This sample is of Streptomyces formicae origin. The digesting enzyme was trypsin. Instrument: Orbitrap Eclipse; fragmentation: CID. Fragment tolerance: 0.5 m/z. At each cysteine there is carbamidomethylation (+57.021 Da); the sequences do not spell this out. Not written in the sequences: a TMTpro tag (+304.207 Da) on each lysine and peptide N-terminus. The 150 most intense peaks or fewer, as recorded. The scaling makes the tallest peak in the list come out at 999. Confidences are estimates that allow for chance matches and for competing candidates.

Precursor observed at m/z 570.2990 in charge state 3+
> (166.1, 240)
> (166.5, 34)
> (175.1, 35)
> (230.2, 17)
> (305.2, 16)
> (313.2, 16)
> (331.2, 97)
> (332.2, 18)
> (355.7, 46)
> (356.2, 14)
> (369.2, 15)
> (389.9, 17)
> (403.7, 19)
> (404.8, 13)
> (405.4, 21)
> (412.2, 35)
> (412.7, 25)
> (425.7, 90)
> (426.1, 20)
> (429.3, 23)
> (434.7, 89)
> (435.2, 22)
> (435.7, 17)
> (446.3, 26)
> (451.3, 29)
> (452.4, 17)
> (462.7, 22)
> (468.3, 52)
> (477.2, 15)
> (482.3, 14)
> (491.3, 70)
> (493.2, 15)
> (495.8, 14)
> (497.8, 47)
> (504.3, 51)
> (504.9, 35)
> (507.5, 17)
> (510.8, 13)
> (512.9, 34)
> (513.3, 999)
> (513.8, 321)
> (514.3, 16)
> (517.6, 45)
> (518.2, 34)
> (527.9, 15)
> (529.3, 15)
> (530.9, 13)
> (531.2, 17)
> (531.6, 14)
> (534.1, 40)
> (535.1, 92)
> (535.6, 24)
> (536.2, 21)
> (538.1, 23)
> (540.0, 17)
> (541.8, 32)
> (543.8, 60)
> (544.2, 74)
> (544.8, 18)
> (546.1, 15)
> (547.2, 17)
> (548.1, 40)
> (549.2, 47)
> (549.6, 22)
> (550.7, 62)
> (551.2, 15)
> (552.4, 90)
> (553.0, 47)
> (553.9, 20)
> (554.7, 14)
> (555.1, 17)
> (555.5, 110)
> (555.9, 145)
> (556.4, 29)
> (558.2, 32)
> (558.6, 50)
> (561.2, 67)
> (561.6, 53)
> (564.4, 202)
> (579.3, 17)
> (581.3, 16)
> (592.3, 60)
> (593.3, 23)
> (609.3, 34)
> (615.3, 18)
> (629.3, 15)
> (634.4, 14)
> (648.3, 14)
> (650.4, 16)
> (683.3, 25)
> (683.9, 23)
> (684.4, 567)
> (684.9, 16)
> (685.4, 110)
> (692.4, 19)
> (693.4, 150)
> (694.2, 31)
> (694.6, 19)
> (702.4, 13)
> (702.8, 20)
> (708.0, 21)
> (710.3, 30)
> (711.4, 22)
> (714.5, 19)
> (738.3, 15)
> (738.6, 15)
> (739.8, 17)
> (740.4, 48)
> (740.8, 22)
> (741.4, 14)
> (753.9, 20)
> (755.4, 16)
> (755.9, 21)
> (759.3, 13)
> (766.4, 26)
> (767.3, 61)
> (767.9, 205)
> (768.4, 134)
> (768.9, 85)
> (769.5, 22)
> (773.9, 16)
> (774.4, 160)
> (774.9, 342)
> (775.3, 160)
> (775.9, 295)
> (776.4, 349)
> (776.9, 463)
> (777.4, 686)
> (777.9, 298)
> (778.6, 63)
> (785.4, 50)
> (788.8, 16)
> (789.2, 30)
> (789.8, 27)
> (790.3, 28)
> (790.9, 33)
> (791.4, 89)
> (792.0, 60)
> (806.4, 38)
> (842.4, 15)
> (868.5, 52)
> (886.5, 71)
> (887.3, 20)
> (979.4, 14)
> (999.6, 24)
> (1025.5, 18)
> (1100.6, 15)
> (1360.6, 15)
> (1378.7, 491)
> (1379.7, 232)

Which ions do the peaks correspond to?
y1 at 175.1, y2 at 331.2, y2(2+) at 166.1, y3 at 446.3, y4 at 609.3, y5 at 710.3, y5(2+) at 355.7, y8(2+) at 513.3, b1 at 468.3, b3 at 684.4, b4 at 785.4, b5 at 886.5, b6 at 999.6, b9 at 1378.7, b10(2+) at 767.9, y3-17 at 429.3, y4-17 at 592.3, y5-17 at 693.4, b5-18 at 868.5, b5-18(2+) at 434.7, precursor-18(3+) at 564.4, y4-17 13C at 593.3, y5-17 13C at 694.2, b5 13C at 887.3, b9 13C at 1379.7

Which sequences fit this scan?
1) YTDTTLTYDRR (99%)

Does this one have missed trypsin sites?
The missed-cleavage count is 1, with no cut after R10.

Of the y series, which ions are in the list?
y1, y2, y3, y4, y5 and y8.

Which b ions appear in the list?
b1, b3, b4, b5, b6, b9 and b10.